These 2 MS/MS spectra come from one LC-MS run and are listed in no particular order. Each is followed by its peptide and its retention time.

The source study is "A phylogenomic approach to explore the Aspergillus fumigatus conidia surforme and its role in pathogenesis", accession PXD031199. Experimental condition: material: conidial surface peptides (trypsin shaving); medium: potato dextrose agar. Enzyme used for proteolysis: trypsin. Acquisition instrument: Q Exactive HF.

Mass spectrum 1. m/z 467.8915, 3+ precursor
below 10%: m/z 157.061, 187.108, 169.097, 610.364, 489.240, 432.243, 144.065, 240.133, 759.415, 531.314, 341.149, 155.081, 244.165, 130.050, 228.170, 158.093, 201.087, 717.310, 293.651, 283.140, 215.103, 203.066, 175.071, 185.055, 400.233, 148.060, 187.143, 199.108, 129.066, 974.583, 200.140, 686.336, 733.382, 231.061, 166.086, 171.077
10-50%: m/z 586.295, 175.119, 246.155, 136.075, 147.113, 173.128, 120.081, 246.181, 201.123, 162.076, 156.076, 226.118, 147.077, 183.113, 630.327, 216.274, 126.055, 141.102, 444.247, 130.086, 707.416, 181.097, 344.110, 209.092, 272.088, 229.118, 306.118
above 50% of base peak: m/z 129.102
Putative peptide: KAEEDSGVPQDAR
How sure: very high
Peak labels:
y1 175.119
y2 246.155
y3(2+) 181.097
y4 489.240
y5 586.295
y5(2+) 293.651
b2 200.140
b7 717.310
y1-NH3 158.093
b2-NH3 183.113
Elution time: 32.8 minutes

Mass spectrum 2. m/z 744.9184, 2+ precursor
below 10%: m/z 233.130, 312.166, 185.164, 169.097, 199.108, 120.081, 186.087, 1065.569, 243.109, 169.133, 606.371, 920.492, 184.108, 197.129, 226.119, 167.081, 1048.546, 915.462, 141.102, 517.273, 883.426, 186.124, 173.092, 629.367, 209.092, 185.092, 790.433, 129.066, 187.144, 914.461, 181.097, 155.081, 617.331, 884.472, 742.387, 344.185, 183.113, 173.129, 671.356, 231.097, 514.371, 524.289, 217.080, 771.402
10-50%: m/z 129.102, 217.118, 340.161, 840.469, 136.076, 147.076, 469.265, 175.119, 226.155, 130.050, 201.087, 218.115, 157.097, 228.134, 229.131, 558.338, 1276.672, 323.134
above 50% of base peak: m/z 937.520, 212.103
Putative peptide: IVPNQPPNAGLNVR
How sure: very high
Peak labels:
y1 175.119
y5 558.338
y6 629.367
y8 840.469
y9 937.520
y9(2+) 469.265
y10 1065.569
y12 1276.672
y9-NH3 920.492
y10-NH3 1048.546
b9-NH3 914.461
a2 185.164
int(NAG) 243.109
int(PNQ) 340.161
b9-NH3+i 915.462
Elution time: 41.6 minutes